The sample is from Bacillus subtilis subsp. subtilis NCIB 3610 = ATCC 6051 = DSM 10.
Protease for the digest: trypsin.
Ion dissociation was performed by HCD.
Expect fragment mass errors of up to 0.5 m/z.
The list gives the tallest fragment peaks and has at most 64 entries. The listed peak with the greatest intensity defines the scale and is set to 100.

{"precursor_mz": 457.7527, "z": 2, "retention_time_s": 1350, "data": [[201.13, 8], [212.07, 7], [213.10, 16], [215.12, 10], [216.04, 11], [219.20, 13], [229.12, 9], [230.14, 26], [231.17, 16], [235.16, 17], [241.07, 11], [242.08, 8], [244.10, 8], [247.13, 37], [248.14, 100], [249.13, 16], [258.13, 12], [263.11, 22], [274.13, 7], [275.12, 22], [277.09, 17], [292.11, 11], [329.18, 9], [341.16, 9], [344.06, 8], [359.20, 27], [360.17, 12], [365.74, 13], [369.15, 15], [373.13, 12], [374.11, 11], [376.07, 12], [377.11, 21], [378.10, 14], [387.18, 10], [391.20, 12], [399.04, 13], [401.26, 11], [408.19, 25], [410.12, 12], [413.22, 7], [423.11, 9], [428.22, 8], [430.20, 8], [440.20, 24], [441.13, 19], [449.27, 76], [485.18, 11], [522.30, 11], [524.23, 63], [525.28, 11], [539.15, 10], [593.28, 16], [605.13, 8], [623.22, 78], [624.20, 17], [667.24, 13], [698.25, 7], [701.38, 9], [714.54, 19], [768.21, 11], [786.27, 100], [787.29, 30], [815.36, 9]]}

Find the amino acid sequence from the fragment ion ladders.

Neutral mass 913.491 Da (precursor m/z 457.7527, 2+).

We read the y series from the C-terminus, starting from water plus a proton (19.018):
y2 248.14: +229.12 = a gap that could be D + N, or K/Q + T
y3 377.11: +128.97 = E
y4 524.23: +147.12 = F
y5 623.22: +98.99 = V
y6 786.27: +163.05 = Y
Interval from the last y ion to the full peptide (MH+): 128.23 = K/Q

b series, N-terminal residue first, counted from a proton (1.007):
b2 292.11: +291.10 = a gap that could be C(+57.02) + M, or K/Q + Y
b3 391.20: +99.09 = V
b5 667.24: +276.04 = a gap that could be E + F, or E + M(+15.99), or L/I + Y
From the final b ion to the full peptide (MH+, water subtracted): 229.25 = a gap that could be D + N, or K/Q + T

Result: (K/Q)YVFE[gap 229.12], incomplete where a mass is shown.

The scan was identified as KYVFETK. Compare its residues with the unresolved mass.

The gap of 229.12 is TK, calculated 229.143.
The peptide's calculated mass is 913.491 Da.

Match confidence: 0.99
Annotation: 248.14 (y2+), 377.11 (y3+), 524.23 (y4+), 623.22 (y5+), 786.27 (y6+), 292.11 (b2+), 391.20 (b3+), 667.24 (b5+), 605.13 (y5-H2O+), 274.13 (b2-H2O+), 275.12 (b2-NH3+), 373.13 (b3-H2O+), 525.28 (y4+ M+1), 624.20 (y5+ M+1), 787.29 (y6+ M+1)